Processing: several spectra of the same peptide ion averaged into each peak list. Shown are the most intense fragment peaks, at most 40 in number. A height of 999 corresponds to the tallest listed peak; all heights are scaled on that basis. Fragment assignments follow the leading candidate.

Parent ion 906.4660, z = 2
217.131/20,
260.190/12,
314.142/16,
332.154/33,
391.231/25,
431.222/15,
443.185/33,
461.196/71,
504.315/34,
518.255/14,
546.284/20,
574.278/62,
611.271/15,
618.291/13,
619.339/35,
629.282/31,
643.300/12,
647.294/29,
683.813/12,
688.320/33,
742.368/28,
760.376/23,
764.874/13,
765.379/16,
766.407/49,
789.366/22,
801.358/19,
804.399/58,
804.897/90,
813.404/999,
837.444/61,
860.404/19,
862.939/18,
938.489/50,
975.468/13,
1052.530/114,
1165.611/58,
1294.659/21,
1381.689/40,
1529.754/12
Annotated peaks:
y2 260.190
PFS-H2O internal 314.142
PFS internal 332.154
y3 391.231
b4 431.222
PFSE internal 461.196
y4 504.315
b5 518.255
PFSEI internal 574.278
y5 619.339
b6-H2O 629.282
b6 647.294
PFSEIN internal 688.320
b7-H2O 742.368
b7 760.376
y13(2+) 764.874
y13(2+) iso1 765.379
y6 766.407
y14-H2O(2+) 804.399
y14-NH3(2+) 804.897
y14(2+) 813.404
y7 837.444
y15(2+) 862.939
y8 938.489
b9 975.468
y9 1052.530
y10 1165.611
y11 1294.659
y12 1381.689
Matches:
1. SVPFSEINTAFDLMLK	secure
Molecular formula: C83H130N18O25S | Calculated mass: 1810.9175 Da | Matched intensity: 91% | Protein match: Alcohol dehydrogenase 2 (ADH2, P04707) | Position in protein: 352-367 | Residues the ladder does not order: L15-K16

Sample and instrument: The sample comes from Zea mays. Fragmentation method: CID.